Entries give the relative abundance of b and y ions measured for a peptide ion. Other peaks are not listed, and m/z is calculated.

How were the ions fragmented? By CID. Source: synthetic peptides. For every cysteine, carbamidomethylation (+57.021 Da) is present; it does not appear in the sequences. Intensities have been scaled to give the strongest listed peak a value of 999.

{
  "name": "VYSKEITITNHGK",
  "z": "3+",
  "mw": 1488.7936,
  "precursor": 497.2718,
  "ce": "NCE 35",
  "masses": [614.3383,695.8699,556.2838,669.3679,263.1390,821.4404,770.4155,335.1876,385.7114,455.2361,720.3926,411.2238,442.2534,478.2660,278.6455,467.7658,570.8222,607.3086,672.3513,341.1932,643.8406,883.4996,934.5244,1012.5422,506.7747,518.2897],
  "heights": [999,420,300,140,100,100,60,50,50,50,50,40,40,40,30,30,30,30,30,20,20,20,20,20,10,10],
  "label": ["y(11)^2+","y(12)^2+","y(5)","y(6)","b(2)","b(7)","y(7)","y(6)^2+","y(7)^2+","y(4)","b(6)","b(7)^2+","y(8)^2+","b(4)","y(5)^2+","b(8)^2+","y(10)^2+","b(5)","b(12)^2+","y(3)","b(11)^2+","y(8)","b(8)","y(9)","y(9)^2+","b(9)^2+"]
}

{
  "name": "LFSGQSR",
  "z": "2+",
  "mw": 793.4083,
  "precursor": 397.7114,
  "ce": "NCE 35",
  "masses": [534.2631,261.1598,262.1510,390.2096,447.2310,348.1918,341.1694,681.3315,533.2719,175.1190],
  "heights": [999,480,100,100,90,80,60,60,20,10],
  "label": ["y(5)","b(2)","y(2)","y(3)","y(4)","b(3)","y(6)^2+","y(6)","b(5)","y(1)"]
}

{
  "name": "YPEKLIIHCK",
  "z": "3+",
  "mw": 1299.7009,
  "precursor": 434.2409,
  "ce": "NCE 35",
  "masses": [569.3260,557.2864,520.7997,444.2024,279.1469,307.1435,372.7182,456.2784,222.6048,261.1234,744.4291,335.6889,392.2309,497.7896,577.8050,631.3450,670.3705,783.4545,316.1761,390.1660,518.2609],
  "heights": [999,140,120,110,50,50,40,40,30,30,30,20,20,20,20,20,20,20,10,10,10],
  "label": ["y(9)^2+","y(4)","y(8)^2+","y(3)","y(4)^2+","y(2)","b(6)^2+","y(7)^2+","y(3)^2+","b(2)","b(6)","y(5)^2+","y(6)^2+","b(8)^2+","b(9)^2+","b(5)","y(5)","y(6)","b(5)^2+","b(3)","b(4)"]
}

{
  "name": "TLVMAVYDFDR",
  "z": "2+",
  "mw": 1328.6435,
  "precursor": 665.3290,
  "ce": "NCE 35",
  "masses": [715.3046,814.3730,1016.4506,885.4101,615.3535,1115.5190,552.2413,516.2850,314.2074,558.2631,778.4167,215.1390,437.2143,445.2479,893.4437,290.1459,1040.5121,1155.5391,508.7289],
  "heights": [999,629,629,579,480,470,380,290,270,240,170,150,110,100,70,50,40,40,20],
  "label": ["y(5)","y(6)","y(8)","y(7)","b(6)","y(9)","y(4)","b(5)","b(3)","y(9)^2+","b(7)","b(2)","y(3)","b(4)","b(8)","y(2)","b(9)","b(10)","y(8)^2+"]
}

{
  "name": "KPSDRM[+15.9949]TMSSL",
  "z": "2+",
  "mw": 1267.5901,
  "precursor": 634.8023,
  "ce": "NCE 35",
  "masses": [570.7548,569.2550,525.7390,1140.5023,482.2230,841.3906,1043.4496,428.2140,226.1550,584.3151,538.2542,956.4176,963.4387],
  "heights": [999,565,434,434,261,261,261,217,174,130,87,87,43],
  "label": ["y(10)^2+","b(10)^2+","b(9)^2+","y(10)","b(8)^2+","y(7)","y(9)","b(4)","b(2)","b(5)","y(5)","y(8)","b(8)"]
}

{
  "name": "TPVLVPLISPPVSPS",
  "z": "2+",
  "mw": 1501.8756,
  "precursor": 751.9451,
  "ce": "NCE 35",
  "masses": [670.3406,833.5495,993.5615,510.3286,583.3086,920.5815,1300.7875,1213.7555,720.4655,783.4247,411.2602,607.3813,290.1347,298.1761,896.5088,1017.6343,1092.6299,1205.7140,486.2558],
  "heights": [999,969,509,290,270,240,170,120,100,60,50,50,40,20,20,20,20,20,10],
  "label": ["y(7)","b(8)","y(10)","b(5)","y(6)","b(9)","b(13)","b(12)","b(7)","y(8)","b(4)","b(6)","y(3)","b(3)","y(9)","b(10)","y(11)","y(12)","y(5)"]
}

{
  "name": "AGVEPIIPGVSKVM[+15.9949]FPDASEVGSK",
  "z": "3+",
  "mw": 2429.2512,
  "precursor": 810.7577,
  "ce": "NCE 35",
  "masses": [1037.5481,875.9376,877.4633,680.3978,932.4797,357.1768,1102.0693,792.3734,933.5404,567.3137,749.3663,798.9005,989.0217,677.3464,889.4261,1036.4945,1151.6036,697.8892,777.4505,827.4113,956.4979],
  "heights": [999,809,310,190,110,60,60,40,40,30,30,30,30,20,20,20,20,10,10,10,10],
  "label": ["y(20)^2+","y(17)^2+","b(17)^2+","b(7)","y(18)^2+","b(4)","y(21)^2+","y(8)","b(10)","b(6)","y(14)^2+","y(15)^2+","y(19)^2+","y(7)","y(9)","y(10)","y(22)^2+","b(14)^2+","b(8)","y(16)^2+","b(19)^2+"]
}

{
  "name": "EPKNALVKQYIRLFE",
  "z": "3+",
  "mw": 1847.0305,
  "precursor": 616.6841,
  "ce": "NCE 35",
  "masses": [968.5200,840.4614,677.3981,548.8111,747.4274,564.3140,484.7636,850.9960,598.3453,690.4059,295.1288,811.4749,1096.6150,654.8873,420.7343,440.7662,540.2776,408.2129,469.2405,777.4617,586.3271,752.4301,504.7955,880.5251],
  "heights": [999,876,419,395,296,284,173,173,148,136,111,99,99,86,49,49,49,37,37,37,25,25,12,12],
  "label": ["y(7)","y(6)","y(5)","y(8)^2+","y(12)^2+","y(4)","y(7)^2+","b(14)^2+","y(9)^2+","y(11)^2+","y(2)","y(13)^2+","y(8)","y(10)^2+","y(6)^2+","b(8)^2+","b(5)","y(3)","b(4)","b(13)^2+","b(10)^2+","b(7)","b(9)^2+","b(8)"]
}

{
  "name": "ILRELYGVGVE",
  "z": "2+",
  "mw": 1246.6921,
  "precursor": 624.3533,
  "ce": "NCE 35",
  "masses": [944.5564,550.8268,788.4665,1001.5778,501.2926,304.1503,460.2402,1100.6462,383.2765,845.4880,512.3191,865.4302,313.2052,403.2187,1021.5313,472.7818,247.1288,227.1754,511.2693,736.3876,567.8113],
  "heights": [999,709,360,340,260,230,180,150,130,100,90,90,80,80,70,60,40,20,20,20,10],
  "label": ["b(8)","b(10)^2+","b(6)","b(9)","b(9)^2+","y(3)","y(5)","b(10)","b(3)","b(7)","b(4)","y(8)","b(5)^2+","y(4)","y(9)","b(8)^2+","y(2)","b(2)","y(9)^2+","y(7)","y(10)^2+"]
}